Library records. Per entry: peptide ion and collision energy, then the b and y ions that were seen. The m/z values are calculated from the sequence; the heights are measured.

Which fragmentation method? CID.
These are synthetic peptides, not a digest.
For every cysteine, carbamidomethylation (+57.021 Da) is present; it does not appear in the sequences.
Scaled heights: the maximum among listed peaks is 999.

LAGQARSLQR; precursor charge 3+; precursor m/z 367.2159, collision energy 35
458.2596[999] y8²⁺
330.2010[561] y5²⁺
493.7781[522] y9²⁺
441.2456[250] b5
185.1284[94] b2
463.2643[37] b9²⁺
659.3947[26] y5
175.1190[25] y1
429.7488[17] y7²⁺
299.1770[11] b6²⁺
303.1775[7] y2
503.2936[6] y4
370.2085[4] b4
416.2616[2] y3
242.1499[2] b3
399.2350[2] b8²⁺
252.1505[2] y4²⁺
152.0924[1] y2²⁺
684.3787[1] b7

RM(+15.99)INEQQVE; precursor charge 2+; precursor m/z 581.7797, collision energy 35
508.2531[999] b8²⁺
916.4305[255] b7
458.7189[190] b7²⁺
247.1288[96] y2
788.3719[75] b6
531.2708[65] b4
417.2278[60] b3
1015.4990[58] b8
660.3134[47] b5
746.3315[36] y6
375.1874[26] y3
503.2460[24] y4
394.6896[17] b6²⁺
304.1438[11] b2
859.4156[7] y7
632.2886[6] y5
330.6603[4] b5²⁺
266.1390[2] b4²⁺

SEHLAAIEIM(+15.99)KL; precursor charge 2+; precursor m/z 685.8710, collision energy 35
577.8337[999] y10²⁺
649.3589[953] y5
620.3237[874] b11²⁺
904.5172[704] y8
609.2991[469] b6
833.4801[448] y7
722.3832[444] b7
1111.5452[360] b10
354.1408[343] b3
762.4430[335] y6
467.2249[320] b4
538.2620[303] b5
1017.6013[274] y9
851.4258[265] b8
520.3163[241] y4
964.5098[239] b9
642.3550[187] y11²⁺
556.2762[175] b10²⁺
407.2323[119] y3
417.2437[93] y7²⁺
260.1969[86] y2
482.7585[61] b9²⁺
426.2165[33] b8²⁺
509.3043[32] y9²⁺
305.1532[32] b6²⁺
1239.6401[31] b11
1154.6602[29] y10
217.0819[16] b2

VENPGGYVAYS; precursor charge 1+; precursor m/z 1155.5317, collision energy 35
1050.4891[999] b10
813.3777[578] y8
887.4258[461] b9
816.3887[380] b8
927.4207[184] y9
717.3203[172] b7
659.3035[71] y6
554.2569[29] b6
602.2820[10] y5
716.3250[9] y7
497.2354[6] b5
343.1612[4] b3
1056.4633[4] y10
440.2140[3] b4
439.2187[2] y4
340.1503[1] y3

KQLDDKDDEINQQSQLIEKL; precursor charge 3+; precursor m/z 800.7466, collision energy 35
1071.0215[999] b18²⁺
1006.5002[697] b17²⁺
1136.5688[416] y19²⁺
743.4662[313] y6
958.4476[304] b8
958.4840[304] y16²⁺
958.5568[304] y8
830.4982[303] y7
779.4096[299] y13²⁺
615.4076[286] y5
1072.5396[273] y18²⁺
728.3937[267] b6
600.2988[262] b5
600.7908[262] b10²⁺
1200.5742[257] b10
1200.6583[257] y10
949.9581[223] b16²⁺
785.8708[222] b13²⁺
721.8416[222] b12²⁺
721.8961[222] y12²⁺
502.3235[179] y4
485.2718[168] b4
1086.6154[159] y9
1087.4902[153] b9
1015.9975[151] y17²⁺
657.8123[145] b11²⁺
1314.6172[116] b11
843.4207[112] b7
893.4161[111] b15²⁺
544.2487[109] b9²⁺
389.2395[71] y3
243.1396[61] b4²⁺
370.2449[56] b3
415.7527[54] y7²⁺
1313.7423[53] y11
260.1969[44] y2
257.1608[39] b2
308.2074[32] y5²⁺
1442.6758[15] b12
1442.7849[15] y12
372.2367[10] y6²⁺
1657.7664[9] b14
1557.8119[7] y13
1570.7344[7] b13
422.2140[6] b7²⁺
1800.9338[6] y15

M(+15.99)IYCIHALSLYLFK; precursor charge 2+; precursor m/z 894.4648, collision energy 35
1091.6248[999] y9
764.4050[920] y12²⁺
954.5659[613] y8
770.4447[468] y6
883.5287[329] y7
1204.7089[312] y10
1364.7395[292] y11
834.3637[273] b6
1018.4849[246] b8
1381.6643[226] b11
424.1901[216] b3
1494.7484[207] b12
570.3286[202] y4
1527.8029[200] y12
683.4127[168] y5
691.3358[150] b11²⁺
1218.6010[127] b10
905.4008[119] b7
407.2653[116] y3
697.3048[108] b5
682.8734[105] y11²⁺
294.1812[95] y2
584.2207[93] b4
1105.5168[83] b9
820.9471[82] y13²⁺
821.4120[82] b13²⁺
1641.8168[72] b13
747.8778[70] b12²⁺
609.8041[58] b10²⁺
261.1267[32] b2
546.3160[31] y9²⁺
553.2621[29] b9²⁺
602.8581[24] y10²⁺
442.2680[11] y7²⁺
509.7461[7] b8²⁺
453.2040[7] b7²⁺
1640.8868[3] y13

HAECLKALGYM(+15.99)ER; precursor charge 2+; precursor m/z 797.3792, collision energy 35
855.4029[999] y7
671.2817[818] y5
923.4767[692] b8
728.8498[653] y12²⁺
739.3556[615] b6
784.3658[541] y6
611.2606[517] b5
983.4979[506] y8
1385.6552[432] y11
693.3312[377] y11²⁺
1256.6125[374] y10
1419.6395[193] b12
1096.5819[180] y9
498.1765[130] b4
980.4982[122] b9
710.3234[104] b12²⁺
614.2603[104] y4
810.3927[97] b7
338.1459[91] b3
1143.5615[87] b10
451.1969[62] y3
370.1814[43] b6²⁺
1456.6923[43] y12
492.2526[43] y8²⁺
304.1616[37] y2
572.2844[26] b10²⁺
1290.5969[21] b11
428.2051[20] y7²⁺
462.2420[8] b8²⁺

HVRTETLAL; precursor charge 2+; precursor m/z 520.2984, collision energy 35
454.7511[999] b8²⁺
419.2325[360] b7²⁺
837.4577[100] b7
803.4622[69] y7
908.4948[50] b8
362.6905[46] b6²⁺
203.1390[33] y2
724.3737[31] b6
237.1346[26] b2
902.5306[24] y8
623.3260[21] b5
393.2357[8] b3
312.1666[5] b5²⁺
417.2708[5] y4
494.2834[3] b4
316.2231[3] y3
402.2347[3] y7²⁺
451.7689[3] y8²⁺
647.3610[1] y6
247.6453[1] b4²⁺
546.3134[1] y5